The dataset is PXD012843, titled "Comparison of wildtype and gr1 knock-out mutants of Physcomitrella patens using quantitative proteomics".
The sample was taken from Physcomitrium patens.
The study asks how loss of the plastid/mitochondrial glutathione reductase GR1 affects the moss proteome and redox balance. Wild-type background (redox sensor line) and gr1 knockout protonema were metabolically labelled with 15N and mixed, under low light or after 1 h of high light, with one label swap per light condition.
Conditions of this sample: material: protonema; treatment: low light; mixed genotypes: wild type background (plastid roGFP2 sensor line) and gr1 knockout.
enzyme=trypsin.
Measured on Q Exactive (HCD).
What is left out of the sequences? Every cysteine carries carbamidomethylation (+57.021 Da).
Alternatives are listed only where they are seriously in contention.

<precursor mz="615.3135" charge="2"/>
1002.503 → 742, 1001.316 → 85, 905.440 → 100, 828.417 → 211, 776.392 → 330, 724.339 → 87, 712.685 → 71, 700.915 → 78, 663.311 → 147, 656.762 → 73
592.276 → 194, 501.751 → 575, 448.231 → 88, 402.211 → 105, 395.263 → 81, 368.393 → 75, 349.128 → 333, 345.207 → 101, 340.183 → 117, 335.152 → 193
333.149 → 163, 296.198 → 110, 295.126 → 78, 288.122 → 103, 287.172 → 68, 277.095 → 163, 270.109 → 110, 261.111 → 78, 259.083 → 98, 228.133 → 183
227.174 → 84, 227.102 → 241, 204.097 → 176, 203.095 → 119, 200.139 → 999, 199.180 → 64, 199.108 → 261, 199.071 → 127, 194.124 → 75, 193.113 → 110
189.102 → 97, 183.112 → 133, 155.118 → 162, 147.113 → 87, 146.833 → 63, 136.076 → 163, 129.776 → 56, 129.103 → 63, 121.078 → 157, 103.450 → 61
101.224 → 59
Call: NLPELAGCEVK [firm, 99%]
PTMs: only the fixed ones
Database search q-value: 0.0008
Organism: Physcomitrium patens
Observed mass: 1228.612 Da
Residues whose order the peaks leave open: N1-L2, G7-V10
Assignments:
1002.503 → 742 y9, 1001.316 → 85 unknown, 905.440 → 100 y8, 828.417 → 211 unknown, 776.392 → 330 y7, 724.339 → 87 unknown, 712.685 → 71 unknown, 700.915 → 78 unknown, 663.311 → 147 y6, 656.762 → 73 unknown
592.276 → 194 y5, 501.751 → 575 y9^2, 448.231 → 88 unknown, 402.211 → 105 unknown, 395.263 → 81 unknown, 368.393 → 75 unknown, 349.128 → 333 unknown, 345.207 → 101 unknown, 340.183 → 117 unknown, 335.152 → 193 unknown
333.149 → 163 unknown, 296.198 → 110 unknown, 295.126 → 78 unknown, 288.122 → 103 unknown, 287.172 → 68 unknown, 277.095 → 163 unknown, 270.109 → 110 unknown, 261.111 → 78 unknown, 259.083 → 98 unknown, 228.133 → 183 b2
227.174 → 84 unknown, 227.102 → 241 PE internal, 204.097 → 176 unknown, 203.095 → 119 unknown, 200.139 → 999 a2, 199.180 → 64 unknown, 199.108 → 261 PE-CO internal, 199.071 → 127 unknown, 194.124 → 75 unknown, 193.113 → 110 unknown
189.102 → 97 unknown, 183.112 → 133 unknown, 155.118 → 162 unknown, 147.113 → 87 y1, 146.833 → 63 unknown, 136.076 → 163 unknown, 129.776 → 56 unknown, 129.103 → 63 y1-H2O, 121.078 → 157 unknown, 103.450 → 61 unknown
101.224 → 59 unknown